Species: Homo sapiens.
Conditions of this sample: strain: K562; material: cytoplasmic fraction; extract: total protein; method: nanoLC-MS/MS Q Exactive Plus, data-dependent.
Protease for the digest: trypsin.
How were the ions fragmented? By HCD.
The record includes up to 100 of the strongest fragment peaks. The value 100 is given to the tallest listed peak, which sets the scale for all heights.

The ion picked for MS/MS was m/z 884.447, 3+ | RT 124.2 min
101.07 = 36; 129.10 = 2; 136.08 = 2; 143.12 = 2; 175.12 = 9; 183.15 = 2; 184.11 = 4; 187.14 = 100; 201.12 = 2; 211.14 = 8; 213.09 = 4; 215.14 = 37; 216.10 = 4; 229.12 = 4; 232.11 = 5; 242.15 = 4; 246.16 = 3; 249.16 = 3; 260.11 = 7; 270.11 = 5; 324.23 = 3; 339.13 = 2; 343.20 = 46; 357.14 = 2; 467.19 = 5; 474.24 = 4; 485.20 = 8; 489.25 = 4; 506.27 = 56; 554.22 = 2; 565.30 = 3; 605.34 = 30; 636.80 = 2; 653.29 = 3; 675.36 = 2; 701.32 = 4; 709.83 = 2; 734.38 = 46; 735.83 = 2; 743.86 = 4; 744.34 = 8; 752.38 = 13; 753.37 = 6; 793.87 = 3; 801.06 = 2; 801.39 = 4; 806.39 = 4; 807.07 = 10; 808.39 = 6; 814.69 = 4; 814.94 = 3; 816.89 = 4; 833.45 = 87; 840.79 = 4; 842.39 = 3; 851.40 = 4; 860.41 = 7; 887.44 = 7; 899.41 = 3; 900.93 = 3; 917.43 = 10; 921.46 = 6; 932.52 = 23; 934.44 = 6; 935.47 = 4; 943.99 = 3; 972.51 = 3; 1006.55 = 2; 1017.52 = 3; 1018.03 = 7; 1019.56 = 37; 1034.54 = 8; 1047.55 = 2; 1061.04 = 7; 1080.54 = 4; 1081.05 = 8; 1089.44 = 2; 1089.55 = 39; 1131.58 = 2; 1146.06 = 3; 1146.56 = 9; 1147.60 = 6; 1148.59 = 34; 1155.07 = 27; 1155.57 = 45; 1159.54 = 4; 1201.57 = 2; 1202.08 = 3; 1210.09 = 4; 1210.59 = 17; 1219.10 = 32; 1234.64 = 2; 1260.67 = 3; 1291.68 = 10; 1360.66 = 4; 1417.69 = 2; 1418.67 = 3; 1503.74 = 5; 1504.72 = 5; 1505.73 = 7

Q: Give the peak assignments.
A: [(175.12, "y1+"), (246.16, "y2+"), (506.27, "y4+"), (605.34, "y5+"), (734.38, "y6+"), (833.45, "y7+"), (932.52, "y8+"), (1019.56, "y9+"), (1234.64, "y11+"), (1503.74, "y14+"), (752.38, "y14++"), (943.99, "y17++"), (1017.52, "y18++"), (1061.04, "y19++"), (1089.55, "y20++"), (1155.07, "y21++"), (1219.10, "y22++"), (215.14, "b2+"), (343.20, "b3+"), (474.24, "b4+"), (921.46, "b8+"), (1034.54, "b9+"), (1148.59, "b10+"), (1360.66, "b12+"), (1417.69, "b13+"), (1504.72, "b14+"), (816.89, "b15++"), (860.41, "b16++"), (489.25, "y4-NH3+"), (565.30, "y10-H2O++"), (1080.54, "y20-H2O++"), (1146.06, "y21-H2O++"), (1146.56, "y21-NH3++"), (1210.09, "y22-H2O++"), (1210.59, "y22-NH3++"), (743.86, "b14-H2O++"), (851.40, "b16-H2O++"), (900.93, "b17-H2O++"), (187.14, "a2+"), (1006.55, "a9+"), (201.12, "int. VE-CO"), (213.09, "int. PD"), (216.10, "int. SQ"), (229.12, "int. VE"), (232.11, "int. QM-CO"), (242.15, "int. IQ"), (260.11, "int. QM"), (270.11, "int. PDG"), (357.14, "int. PDGS"), (485.20, "int. PDGSQ"), (101.07, "Imm-Q"), (136.08, "Imm-Y"), (1018.03, "y18++ isotope"), (1081.05, "y20-H2O++ isotope"), (1155.57, "y21++ isotope"), (1505.73, "b14+ isotope")]

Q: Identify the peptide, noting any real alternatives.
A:
  TIQMGSFRINPDGSQSVVEVPYAR, almost certain

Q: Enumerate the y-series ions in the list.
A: y1, y2, y4, y5, y6, y7, y8, y9, y11, y14, y17, y18, y19, y20, y21 and y22.